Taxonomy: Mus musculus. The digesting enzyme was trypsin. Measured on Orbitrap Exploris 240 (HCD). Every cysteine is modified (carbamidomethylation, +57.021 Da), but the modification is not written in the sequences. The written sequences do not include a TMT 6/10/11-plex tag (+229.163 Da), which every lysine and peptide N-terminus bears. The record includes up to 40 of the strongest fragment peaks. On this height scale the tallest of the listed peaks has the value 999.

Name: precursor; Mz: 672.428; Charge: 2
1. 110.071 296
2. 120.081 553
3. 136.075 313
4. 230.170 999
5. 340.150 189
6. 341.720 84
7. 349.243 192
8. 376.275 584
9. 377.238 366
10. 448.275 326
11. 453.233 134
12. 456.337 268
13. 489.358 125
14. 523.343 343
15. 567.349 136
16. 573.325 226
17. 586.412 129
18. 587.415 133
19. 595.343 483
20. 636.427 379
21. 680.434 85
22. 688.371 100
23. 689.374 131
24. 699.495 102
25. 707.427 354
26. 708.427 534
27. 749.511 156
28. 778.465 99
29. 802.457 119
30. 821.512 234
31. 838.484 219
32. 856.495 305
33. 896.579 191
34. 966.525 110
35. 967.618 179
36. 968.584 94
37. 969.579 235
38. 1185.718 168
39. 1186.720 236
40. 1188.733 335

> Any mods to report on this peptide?
No.

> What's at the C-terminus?
Lysine (K)

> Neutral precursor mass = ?
Computed: 1342.841 Da. Method: (m/z − 1.00728) × 2.

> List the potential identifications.
FAFLLFK
Confidence: confident

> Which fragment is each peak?
230.170 (intact tag) | 376.275 (y1) | 120.081 (F immonium) | 708.427 (b4) | 595.343 (b3) | 636.427 (y3) | 377.238 (b1) | 523.343 (y2) | 448.275 (b2) | 821.512 (b5) | 349.243 (a1) | 896.579 (y5) | 967.618 (y6) | 749.511 (y4) | 567.349 (a3) | 968.584 (b6) | 680.434 (a4)

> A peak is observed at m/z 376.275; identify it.
That peak, m/z 376.275, is y1: the last residue (K), charge 1+.

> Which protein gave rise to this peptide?
Large ribosomal subunit protein mL38 (Mrpl38, Q8K2M0), residues 268 to 274.